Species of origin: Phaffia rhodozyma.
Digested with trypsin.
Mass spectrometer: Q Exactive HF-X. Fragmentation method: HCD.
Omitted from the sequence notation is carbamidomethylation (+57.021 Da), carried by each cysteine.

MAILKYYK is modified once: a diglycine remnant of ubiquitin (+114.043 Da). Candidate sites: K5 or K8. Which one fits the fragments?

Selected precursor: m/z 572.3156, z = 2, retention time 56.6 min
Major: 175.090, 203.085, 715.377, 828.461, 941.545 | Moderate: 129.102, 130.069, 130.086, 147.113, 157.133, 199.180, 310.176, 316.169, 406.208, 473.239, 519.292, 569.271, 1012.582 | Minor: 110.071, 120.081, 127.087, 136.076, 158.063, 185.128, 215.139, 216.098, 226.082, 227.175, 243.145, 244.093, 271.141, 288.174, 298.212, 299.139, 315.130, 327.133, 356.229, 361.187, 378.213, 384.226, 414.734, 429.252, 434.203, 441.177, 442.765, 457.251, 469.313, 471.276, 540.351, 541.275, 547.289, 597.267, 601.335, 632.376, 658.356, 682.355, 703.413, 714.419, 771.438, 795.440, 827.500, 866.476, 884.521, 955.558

For y1 at 147.113, y2 at 310.176 and y3 at 473.239, K5 gives a match and placement on K8 gives none. Result: site K5, MAILK[+114.0429]YYK.

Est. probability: 0.99
Assignments: 203.09 b2, 175.09 a2, 828.46 y5, 715.38 y4, 941.55 y6, 473.24 y3, 1012.58 y7, 316.17 b3, 147.11 y1, 310.18 y2, 199.18 internal IL-CO, 569.27 internal K[+114.0429]YY, 406.21 internal K[+114.0429]Y, 519.29 internal LK[+114.0429]Y, 130.09 y1-NH3, 129.10 y1-H2O, 157.13 internal AI-CO, 469.31 internal ILK[+114.0429], 356.23 internal LK[+114.0429], 632.38 internal ILK[+114.0429]Y, 682.36 internal LK[+114.0429]YY, 136.08 imm(Y), 471.28 y6^2+, 185.13 internal AI, 414.73 y5^2+, 227.18 internal IL, 299.14 internal YY-CO, 298.21 internal AIL, 378.21 internal K[+114.0429]Y-CO, 327.13 internal YY, 429.25 b4, 540.35 internal AILK[+114.0429], 288.17 a3